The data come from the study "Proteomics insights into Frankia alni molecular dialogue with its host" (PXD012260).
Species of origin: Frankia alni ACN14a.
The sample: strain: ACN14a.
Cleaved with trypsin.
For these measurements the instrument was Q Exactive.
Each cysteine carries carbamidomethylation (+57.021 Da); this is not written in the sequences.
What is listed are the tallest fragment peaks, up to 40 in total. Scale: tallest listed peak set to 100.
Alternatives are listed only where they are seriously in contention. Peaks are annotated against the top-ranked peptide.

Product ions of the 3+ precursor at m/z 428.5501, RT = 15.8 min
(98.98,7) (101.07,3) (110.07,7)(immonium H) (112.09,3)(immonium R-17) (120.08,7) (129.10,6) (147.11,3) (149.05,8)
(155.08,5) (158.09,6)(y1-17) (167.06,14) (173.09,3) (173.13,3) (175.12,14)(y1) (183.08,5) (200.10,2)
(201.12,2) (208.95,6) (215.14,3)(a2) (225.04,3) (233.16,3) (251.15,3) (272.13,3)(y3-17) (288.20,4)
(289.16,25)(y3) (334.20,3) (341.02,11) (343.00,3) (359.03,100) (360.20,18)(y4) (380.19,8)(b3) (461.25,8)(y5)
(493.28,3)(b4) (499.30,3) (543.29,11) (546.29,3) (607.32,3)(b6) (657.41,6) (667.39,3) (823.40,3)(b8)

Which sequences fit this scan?
LEHLGGTDTAGGR (99%)